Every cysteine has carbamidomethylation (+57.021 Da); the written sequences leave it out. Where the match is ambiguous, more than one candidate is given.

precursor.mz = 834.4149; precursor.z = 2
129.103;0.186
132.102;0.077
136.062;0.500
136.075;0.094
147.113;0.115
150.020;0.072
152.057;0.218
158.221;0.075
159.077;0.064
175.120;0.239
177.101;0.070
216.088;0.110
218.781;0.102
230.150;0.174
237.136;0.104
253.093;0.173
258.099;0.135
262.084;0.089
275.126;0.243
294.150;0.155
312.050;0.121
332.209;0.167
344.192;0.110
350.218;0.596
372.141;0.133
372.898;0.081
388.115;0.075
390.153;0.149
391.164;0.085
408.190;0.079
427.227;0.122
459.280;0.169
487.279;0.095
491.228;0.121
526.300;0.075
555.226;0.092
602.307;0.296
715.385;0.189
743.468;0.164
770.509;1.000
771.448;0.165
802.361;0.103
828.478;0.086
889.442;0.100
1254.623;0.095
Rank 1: LVHHDIIDAVM[+15.9949]NM[+15.9949]K
Reliability: near certain
Modifications: oxidation on M11 and oxidation on M13; Calculated monoisotopic mass: 1666.8171 Da; Matched intensity: 41%; Bonds covered: 9 of 13; Protein's organism: Proteus mirabilis; Measured neutral mass: 1666.815 Da
Peak assignments:
147.113 → y1
294.150 → y2
408.190 → y3
555.226 → y4
350.218 → b3
487.279 → b4
602.307 → b5
715.385 → b6
828.478 → b7
129.103 → y1-H2O
230.150 → y2-CH4SO
344.192 → y3-CH4SO
391.164 → y3-NH3
491.228 → y4-CH4SO
889.442 → y8-CH4SO
1254.623 → y11-CH4SO
332.209 → b3-H2O
459.280 → a4
390.153 → int. HHD

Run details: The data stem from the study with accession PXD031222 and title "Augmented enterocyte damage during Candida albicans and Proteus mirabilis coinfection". Species listed for the study: Candida albicans and Proteus mirabilis HI4320. Sample conditions: strain: HI4320; medium: KBM cell culture medium; treatment: none (unconditioned medium); time: 5 h. Proteins were subjected to digestion with trypsin. The instrument was Q Exactive HF.